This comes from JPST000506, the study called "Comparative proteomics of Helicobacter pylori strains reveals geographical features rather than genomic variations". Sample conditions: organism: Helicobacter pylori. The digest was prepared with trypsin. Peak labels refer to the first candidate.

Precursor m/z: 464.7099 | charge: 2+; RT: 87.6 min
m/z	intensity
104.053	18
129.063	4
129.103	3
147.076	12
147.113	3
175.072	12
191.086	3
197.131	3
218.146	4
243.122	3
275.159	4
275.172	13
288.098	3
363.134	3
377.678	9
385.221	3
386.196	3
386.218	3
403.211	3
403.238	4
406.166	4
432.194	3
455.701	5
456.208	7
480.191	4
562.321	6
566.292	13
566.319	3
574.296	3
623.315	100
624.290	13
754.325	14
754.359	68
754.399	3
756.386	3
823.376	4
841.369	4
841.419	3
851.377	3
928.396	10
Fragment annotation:
- y1 +K, 147.113
- y2 +A, 218.146
- y3 +G, 275.172
- y5 +YQ, 566.292
- y6 +G, 623.315
- y7 +M, 754.359
- y7²⁺, 377.678
- b2 +SS, 175.072
- b4 +MG, 363.134
- y1-H2O, 129.103
- y4-H2O, 385.221
- y4-NH3, 386.196
- y8-H2O, 823.376
- b3-H2O, 288.098
- a2, 147.076
- p-H2O²⁺, 455.701
- p-NH3²⁺, 456.208
- int. MGYQ, 480.191
- imm M, 104.053
Top hit: SSMGYQGAK [secure, 99%]
Chemical formula: C38H61N11O14S
Theoretical neutral mass: 927.4120 Da
Mass error: -7.3 ppm
Explained intensity: 74%
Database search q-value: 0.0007
Protein: Inosine-5'-monophosphate dehydrogenase (guaB, P56088)
Protein positions: 435-443
Species: Helicobacter pylori
Measured neutral mass: 927.405 Da
Residues whose order the peaks leave open: Y5-Q6